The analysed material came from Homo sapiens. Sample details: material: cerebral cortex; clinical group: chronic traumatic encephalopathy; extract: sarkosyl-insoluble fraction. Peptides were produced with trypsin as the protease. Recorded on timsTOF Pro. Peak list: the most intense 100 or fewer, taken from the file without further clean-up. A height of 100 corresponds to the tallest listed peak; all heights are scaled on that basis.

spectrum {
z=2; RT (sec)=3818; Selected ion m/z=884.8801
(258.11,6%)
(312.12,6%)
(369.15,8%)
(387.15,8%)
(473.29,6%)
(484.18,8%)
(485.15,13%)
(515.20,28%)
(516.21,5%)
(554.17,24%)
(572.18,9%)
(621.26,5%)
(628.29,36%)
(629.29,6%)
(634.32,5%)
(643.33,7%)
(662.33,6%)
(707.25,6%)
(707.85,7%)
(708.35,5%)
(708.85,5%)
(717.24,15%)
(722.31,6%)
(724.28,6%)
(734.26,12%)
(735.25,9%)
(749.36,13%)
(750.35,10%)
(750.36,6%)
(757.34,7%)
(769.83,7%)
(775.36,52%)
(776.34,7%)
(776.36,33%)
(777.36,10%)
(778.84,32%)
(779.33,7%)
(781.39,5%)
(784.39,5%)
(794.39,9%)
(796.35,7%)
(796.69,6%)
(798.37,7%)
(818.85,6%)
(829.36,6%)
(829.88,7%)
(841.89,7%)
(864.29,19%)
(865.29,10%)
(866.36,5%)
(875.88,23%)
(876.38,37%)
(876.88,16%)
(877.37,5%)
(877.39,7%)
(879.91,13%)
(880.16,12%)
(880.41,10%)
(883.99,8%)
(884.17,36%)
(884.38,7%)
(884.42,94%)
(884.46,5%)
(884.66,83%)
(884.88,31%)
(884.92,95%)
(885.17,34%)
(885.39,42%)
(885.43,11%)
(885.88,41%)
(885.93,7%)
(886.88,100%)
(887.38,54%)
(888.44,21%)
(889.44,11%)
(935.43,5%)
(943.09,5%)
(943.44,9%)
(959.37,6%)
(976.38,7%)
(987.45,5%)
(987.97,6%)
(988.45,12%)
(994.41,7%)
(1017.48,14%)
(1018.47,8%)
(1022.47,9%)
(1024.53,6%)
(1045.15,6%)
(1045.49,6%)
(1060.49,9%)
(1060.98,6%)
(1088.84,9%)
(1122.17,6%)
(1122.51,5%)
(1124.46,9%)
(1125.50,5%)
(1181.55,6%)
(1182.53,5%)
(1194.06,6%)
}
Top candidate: QEEDSYEIFIC(pam)HAN
Conf.: 99%
Next best: -
Modified residues: propionamide on C11
Precursor mass error: +2.6 ppm
Share of listed intensity explained: 29%
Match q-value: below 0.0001
Protein: Serine/threonine-protein phosphatase PGAM5, mitochondrial (PGAM5, Q96HS1)
Protein positions: 219-232
Precursor neutral mass: 1767.746 Da
Specificity: one end was not made by the enzyme
Matched peaks: 258.11 [b2] | 369.15 [b3-H2O] | 387.15 [b3] | 484.18 [b4-H2O] | 485.15 [b4-NH3] | 515.20 [y4] | 516.21 [y4 isotope] | 572.18 [b5-NH3] | 628.29 [y5] | 629.29 [y5 isotope] | 734.26 [b6-H2O] | 735.25 [b6-NH3] | 775.36 [y6] | 776.36 [y6 isotope] | 777.36 [y6 2nd isotope] | 818.85 [b13^2+] | 864.29 [b7-NH3] | 865.29 [b7-NH3 isotope] | 875.88 [p-H2O^2+] | 876.38 [p-H2O^2+ isotope] | 876.88 [p-H2O^2+ 2nd isotope] | 884.88 [p^2+] | 888.44 [y7] | 889.44 [y7 isotope] | 976.38 [b8-H2O] | 994.41 [b8] | 1017.48 [y8]